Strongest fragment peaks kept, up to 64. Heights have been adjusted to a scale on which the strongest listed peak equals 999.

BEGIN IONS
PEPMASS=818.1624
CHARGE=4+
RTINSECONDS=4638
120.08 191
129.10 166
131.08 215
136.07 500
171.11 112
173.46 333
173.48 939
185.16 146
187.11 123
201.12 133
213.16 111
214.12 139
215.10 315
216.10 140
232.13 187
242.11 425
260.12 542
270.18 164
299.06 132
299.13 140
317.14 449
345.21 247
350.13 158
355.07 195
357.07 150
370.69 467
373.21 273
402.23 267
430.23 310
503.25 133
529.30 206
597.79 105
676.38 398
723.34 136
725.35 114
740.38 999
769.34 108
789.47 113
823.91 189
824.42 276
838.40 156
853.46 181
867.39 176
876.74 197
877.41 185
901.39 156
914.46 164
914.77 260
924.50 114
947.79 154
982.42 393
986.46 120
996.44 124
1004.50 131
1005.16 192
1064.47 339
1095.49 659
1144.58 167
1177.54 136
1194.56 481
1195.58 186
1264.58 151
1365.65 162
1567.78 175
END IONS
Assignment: (+57.02)-TTGIVLDSGDGVTHNVPIYEGYALPHAIM(+15.99)R
Match probability: 0.30
Alternative assignments: (+57.02)-TTGIVLDSGDGVTHNVPIYEGYALP(+15.99)HAIMR, probability 0.10
Too few site-determining ions to place the modification firmly.
Measured neutral mass: 3268.620 Da
Identified fragments (top candidate): 131.08 = a1 | 136.07 = Imm-Y | 232.13 = a2 | 242.11 = b2-18 | 260.12 = b2 | 270.18 = internal GIV | 299.13 = b3-18 | 317.14 = b3 | 350.13 = internal YEG | 370.69 = y6^2+ | 402.23 = a4 | 430.23 = b4 | 503.25 = internal PIYE | 529.30 = b5 | 676.38 = y6-64 | 740.38 = y6 | 789.47 = y7-64 | 823.91 = y14^2+ | 824.42 = y14^2+ iso1 | 838.40 = y23^3+ | 853.46 = y7 | 876.74 = y24^3+ | 924.50 = y8 | 1144.58 = y10

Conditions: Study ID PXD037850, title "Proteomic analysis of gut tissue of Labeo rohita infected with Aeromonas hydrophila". The sample was sourced from Labeo rohita. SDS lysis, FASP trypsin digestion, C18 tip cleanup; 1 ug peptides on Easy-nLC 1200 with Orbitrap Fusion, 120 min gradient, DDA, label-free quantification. Experimental condition: material: intestine tissue; treatment: vehicle (PBS injection); time: 48 hours post infection. Proteolytic enzyme: trypsin. These are HCD spectra acquired on Orbitrap Fusion.